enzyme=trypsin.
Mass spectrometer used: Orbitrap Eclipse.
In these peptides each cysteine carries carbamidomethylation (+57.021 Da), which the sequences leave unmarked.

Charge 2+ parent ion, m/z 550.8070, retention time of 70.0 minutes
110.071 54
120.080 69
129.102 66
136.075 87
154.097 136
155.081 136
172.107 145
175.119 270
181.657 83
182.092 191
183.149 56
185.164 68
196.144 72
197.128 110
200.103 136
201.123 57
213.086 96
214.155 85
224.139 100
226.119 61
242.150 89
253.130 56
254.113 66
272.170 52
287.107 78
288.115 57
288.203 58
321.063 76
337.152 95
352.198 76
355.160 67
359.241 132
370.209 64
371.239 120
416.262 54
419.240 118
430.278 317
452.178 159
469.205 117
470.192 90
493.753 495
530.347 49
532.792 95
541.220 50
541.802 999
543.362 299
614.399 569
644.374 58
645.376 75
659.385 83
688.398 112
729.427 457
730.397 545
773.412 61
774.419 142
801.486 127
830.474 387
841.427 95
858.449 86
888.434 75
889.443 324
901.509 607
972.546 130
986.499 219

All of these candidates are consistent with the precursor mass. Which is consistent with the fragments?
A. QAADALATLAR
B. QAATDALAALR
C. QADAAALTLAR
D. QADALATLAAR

Candidate B. Tally of matched b and y ions: 6 for A, 11 for B, 5 for C and 5 for D.

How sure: almost certain
Fragment ions: 175.119 [y1], 288.203 [y2], 359.241 [y3], 430.278 [y4], 543.362 [y5], 614.399 [y6], 729.427 [y7], 830.474 [y8], 901.509 [y9], 972.546 [y10], 200.103 [b2], 182.092 [b2-H2O], 253.130 [b3-H2O], 254.113 [b3-NH3], 355.160 [b4-NH3], 469.205 [b5-H2O], 470.192 [b5-NH3], 172.107 [a2], 541.802 [precursor-H2O++]